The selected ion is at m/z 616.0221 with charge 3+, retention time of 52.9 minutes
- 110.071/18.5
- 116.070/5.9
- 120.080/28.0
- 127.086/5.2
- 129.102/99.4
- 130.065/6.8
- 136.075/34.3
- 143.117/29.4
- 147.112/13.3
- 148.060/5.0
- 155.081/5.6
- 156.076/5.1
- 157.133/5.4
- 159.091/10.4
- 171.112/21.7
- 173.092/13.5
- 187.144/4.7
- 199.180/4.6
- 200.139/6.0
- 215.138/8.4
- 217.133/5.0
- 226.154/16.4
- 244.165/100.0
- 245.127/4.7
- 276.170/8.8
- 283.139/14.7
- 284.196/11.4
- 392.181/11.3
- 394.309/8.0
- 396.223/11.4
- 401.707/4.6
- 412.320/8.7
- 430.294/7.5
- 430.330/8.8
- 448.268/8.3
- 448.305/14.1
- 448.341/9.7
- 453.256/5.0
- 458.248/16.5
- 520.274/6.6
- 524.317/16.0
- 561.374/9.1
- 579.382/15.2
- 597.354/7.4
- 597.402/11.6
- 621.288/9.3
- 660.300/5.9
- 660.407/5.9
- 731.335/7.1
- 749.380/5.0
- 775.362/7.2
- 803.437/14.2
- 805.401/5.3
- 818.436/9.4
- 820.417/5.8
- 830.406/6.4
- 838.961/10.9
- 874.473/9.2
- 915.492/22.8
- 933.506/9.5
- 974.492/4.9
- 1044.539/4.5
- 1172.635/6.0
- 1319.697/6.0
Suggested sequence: AVIFKTIVAKEICADPK
Match confidence: 0.90
Modified residues: none
Mass error: +0.6 ppm
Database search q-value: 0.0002
Taxon: Homo sapiens
Precursor neutral mass: 1845.044 Da
Order taken from the database: A1-V2, F4-T6, I7-V8, A9-K10, E11-D15
Fragment assignments:
147.112 → y1 +K
244.165 → y2 +P
775.362 → y7
974.492 → y9 +AK
171.112 → b2 +AV
284.196 → b3 +I
660.407 → b6 +FKT
129.102 → y1-H2O
226.154 → y2-H2O
143.117 → a2
120.080 → imm(F)

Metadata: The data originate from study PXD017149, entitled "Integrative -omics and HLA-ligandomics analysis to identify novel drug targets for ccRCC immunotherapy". The sample material stems from Homo sapiens. The sample: material: tumor tissue; clinical group: clear cell renal cell carcinoma; extract: HLA class II peptides (Tü39 and L243 immunoprecipitation). Peptides analyzed as is, no protease digest. Which instrument and fragmentation? LTQ Orbitrap and HCD.